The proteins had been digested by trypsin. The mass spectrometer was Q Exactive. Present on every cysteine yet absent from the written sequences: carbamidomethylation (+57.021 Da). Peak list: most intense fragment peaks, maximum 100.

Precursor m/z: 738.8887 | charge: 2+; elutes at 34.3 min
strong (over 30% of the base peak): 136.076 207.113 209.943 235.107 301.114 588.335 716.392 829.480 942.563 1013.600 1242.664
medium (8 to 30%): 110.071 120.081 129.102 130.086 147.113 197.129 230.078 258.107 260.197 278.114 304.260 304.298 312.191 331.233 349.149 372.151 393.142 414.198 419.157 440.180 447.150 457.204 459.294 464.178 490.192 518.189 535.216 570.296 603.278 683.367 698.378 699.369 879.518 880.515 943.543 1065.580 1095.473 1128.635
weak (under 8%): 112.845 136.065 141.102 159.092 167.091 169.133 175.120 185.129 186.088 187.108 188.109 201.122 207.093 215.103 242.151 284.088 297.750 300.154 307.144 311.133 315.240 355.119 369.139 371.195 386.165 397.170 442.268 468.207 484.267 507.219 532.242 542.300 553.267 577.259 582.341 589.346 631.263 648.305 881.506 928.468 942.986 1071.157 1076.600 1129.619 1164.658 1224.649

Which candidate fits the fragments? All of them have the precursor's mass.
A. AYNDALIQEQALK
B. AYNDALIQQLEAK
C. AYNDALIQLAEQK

It's A: AYNDALIQEQALK.

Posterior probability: 0.99
Ion assignments: y1 (147.113), y2 (260.197), y3 (331.233), y4 (459.294), y5 (588.335), y6 (716.392), y7 (829.480), y8 (942.563), y9 (1013.600), y10 (1128.635), y11 (1242.664), b2 (235.107), b3 (349.149), b4 (464.178), b5 (535.216), b6 (648.305), y1-18 (129.102), y1-17 (130.086), y4-17 (442.268), y6-18 (698.378), y6-17 (699.369), y11-18 (1224.649), b4-17 (447.150), b5-17 (518.189), a2 (207.113), a5 (507.219), internal AL (185.129), internal ND (230.078), internal IQ (242.151), internal QE (258.107), internal YN (278.114), internal DAL (300.154), internal NDA (301.114), internal IQE (371.195), internal QEQ (386.165), internal YND (393.142), internal NDAL (414.198), internal QEQA (457.204), Y immonium (136.076)